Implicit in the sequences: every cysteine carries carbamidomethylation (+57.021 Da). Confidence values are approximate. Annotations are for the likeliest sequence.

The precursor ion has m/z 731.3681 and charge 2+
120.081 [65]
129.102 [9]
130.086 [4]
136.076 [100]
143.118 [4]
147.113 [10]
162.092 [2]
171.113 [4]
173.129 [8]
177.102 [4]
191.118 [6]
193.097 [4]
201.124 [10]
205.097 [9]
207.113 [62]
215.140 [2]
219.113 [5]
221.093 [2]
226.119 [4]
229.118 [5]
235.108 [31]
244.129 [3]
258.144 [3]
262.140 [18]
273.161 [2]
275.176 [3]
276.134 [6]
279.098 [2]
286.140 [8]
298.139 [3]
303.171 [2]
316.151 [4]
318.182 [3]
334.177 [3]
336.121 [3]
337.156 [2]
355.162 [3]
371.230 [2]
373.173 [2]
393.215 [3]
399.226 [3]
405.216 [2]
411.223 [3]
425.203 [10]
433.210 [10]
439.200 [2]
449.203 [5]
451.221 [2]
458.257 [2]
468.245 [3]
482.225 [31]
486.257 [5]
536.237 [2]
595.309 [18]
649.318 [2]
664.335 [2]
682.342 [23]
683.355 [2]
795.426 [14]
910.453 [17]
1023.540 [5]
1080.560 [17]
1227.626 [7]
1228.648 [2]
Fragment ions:
ion	m/z
immonium F	120.081
y1-H2O	129.102
y1-NH3	130.086
immonium Y	136.076
int. GL-CO	143.118
y1	147.113
int. GL	171.113
int. LS-CO	173.129
int. FG-CO	177.102
int. AF-CO	191.118
int. GY-CO	193.097
int. LS	201.124
int. FG	205.097
a2	207.113
int. AF	219.113
int. GY	221.093
int. LD	229.118
b2	235.108
y2-H2O	244.129
int. SLG	258.144
y2	262.140
int. AFG	276.134
int. YD	279.098
int. GLD	286.140
int. DLS-H2O	298.139
int. DLS	316.151
int. FGL	318.182
int. LGY	334.177
int. GYD	336.121
int. LSLG	371.230
int. GLDL	399.226
y3	425.203
int. FGLD	433.210
b4	439.200
int. LGYD	449.203
y4	482.225
y5	595.309
y6-H2O	664.335
y6	682.342
y7	795.426
y8	910.453
y9	1023.540
y10	1080.560
y11	1227.626
Best hit: YAFGLDLSLGYDK (prob. 99%)
Calculated mass: 1460.7187 Da
Precursor mass error: +2.0 ppm
Cleavages seen: 11 of 12
Protein: Major outer sheath protein (TDE_0405, F7IWF6)
Residues: 276-288
Species: Treponema denticola
Order not shown by the fragments: Y1-A2

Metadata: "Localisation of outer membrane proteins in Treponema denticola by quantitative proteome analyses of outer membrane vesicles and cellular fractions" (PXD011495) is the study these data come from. The sample was obtained from Treponema denticola ATCC 35405. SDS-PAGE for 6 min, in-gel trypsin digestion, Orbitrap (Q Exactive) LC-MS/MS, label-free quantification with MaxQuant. Experimental condition: strain: ATCC 35405. Digestion of the proteins employed trypsin. Peptides were fragmented with HCD and the spectra were recorded on Q Exactive.